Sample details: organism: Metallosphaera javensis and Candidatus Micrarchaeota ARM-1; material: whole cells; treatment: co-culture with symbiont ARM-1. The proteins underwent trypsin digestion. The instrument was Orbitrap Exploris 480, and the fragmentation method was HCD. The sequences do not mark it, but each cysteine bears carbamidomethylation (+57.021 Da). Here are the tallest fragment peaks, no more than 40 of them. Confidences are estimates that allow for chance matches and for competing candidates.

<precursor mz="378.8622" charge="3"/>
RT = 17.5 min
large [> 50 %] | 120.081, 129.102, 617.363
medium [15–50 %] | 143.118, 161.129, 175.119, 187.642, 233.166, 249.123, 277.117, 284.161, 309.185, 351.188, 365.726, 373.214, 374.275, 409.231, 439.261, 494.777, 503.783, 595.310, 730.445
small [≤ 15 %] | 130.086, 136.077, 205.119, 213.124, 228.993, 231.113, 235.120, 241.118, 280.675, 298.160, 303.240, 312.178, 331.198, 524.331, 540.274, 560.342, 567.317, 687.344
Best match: RHGPFMPHR
Posterior probability: 0.99
Mass error: -1.5 ppm | Share of listed intensity explained: 26% | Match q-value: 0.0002
What each peak is: y1 +R (175.119), y2 +H (312.178), y3 +P (409.231), y3++ (205.119), y4 +M (540.274), y5 +F (687.344), b3 +RHG (351.188), b5 +PF (595.310), b5++ (298.160), a5 (567.317), immonium F (120.081)